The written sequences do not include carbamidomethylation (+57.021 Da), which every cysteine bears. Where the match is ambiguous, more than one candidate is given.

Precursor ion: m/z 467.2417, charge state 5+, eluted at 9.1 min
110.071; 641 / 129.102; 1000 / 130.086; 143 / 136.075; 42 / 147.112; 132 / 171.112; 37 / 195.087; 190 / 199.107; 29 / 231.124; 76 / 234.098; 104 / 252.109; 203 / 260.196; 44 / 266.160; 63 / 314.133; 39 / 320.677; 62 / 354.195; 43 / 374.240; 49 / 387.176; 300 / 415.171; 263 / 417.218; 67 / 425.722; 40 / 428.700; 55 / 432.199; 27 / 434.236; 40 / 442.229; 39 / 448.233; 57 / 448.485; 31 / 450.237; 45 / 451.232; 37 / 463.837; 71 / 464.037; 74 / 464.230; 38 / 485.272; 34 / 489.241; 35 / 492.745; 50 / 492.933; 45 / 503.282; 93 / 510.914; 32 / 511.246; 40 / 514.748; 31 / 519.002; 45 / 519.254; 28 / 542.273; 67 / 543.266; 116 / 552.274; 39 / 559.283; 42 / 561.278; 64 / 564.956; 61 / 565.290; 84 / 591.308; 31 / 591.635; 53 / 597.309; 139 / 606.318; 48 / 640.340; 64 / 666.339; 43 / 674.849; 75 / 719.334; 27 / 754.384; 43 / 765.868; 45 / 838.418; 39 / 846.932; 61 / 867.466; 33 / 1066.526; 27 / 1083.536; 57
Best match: HGGYKPTDKHKTDLNHENLK, 0.99
Molecular formula: C101H158N32O32 | Theoretical neutral mass: 2331.1720 Da | Matched intensity: 88% | Bond coverage: 15 of 19 | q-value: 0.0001 | Protein: Creatine kinase M-type (CKM, P06732) | Protein's organism: Homo sapiens
Ion assignments:
y1+ +K 147.112
y2+ +L 260.196
y3+ +N 374.240
y4+ +E 503.282
y5+ +H 640.340
y5++ 320.677
y6+ +N 754.384
y7+ +L 867.466
y7++ 434.236
y9+ +TD 1083.536
y9++ 542.273
y10++ +K 606.318
y11++ +H 674.849
y11+++ 450.237
y12+++ +K 492.933
y15+++ +PTD 597.309
b2+ +HG 195.087
b3+ +G 252.109
b4+ +Y 415.171
b5+ +K 543.266
b8++ +PTD 428.700
b9++ +K 492.745
b10++ +H 561.278
b11+++ +K 417.218
b13+++ +TD 489.241
b15++ +LN 846.932
b15+++ 564.956
y1-H2O+ 129.102
y1-NH3+ 130.086
y4-H2O+ 485.272
y7-NH3++ 425.722
y11-NH3++ 666.339
b3-H2O+ 234.098
b10-H2O++ 552.274
b15-NH3++ 838.418
a4+ 387.176
parent-NH3^5 463.837
int PT-CO 171.112
int PT 199.107
int KH 266.160
int PTD 314.133
int KPTD 442.229
imm(H) 110.071
imm(Y) 136.075
parent-NH3^5 13C 464.037
b15+++ 13C 565.290

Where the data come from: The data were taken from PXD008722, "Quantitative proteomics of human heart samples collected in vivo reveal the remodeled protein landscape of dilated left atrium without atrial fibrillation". Taxonomy: Homo sapiens. The sample: material: right atrium biopsy; clinical group: mitral valve regurgitation; fraction: 2. Digested with trypsin. These are HCD spectra acquired on Q Exactive.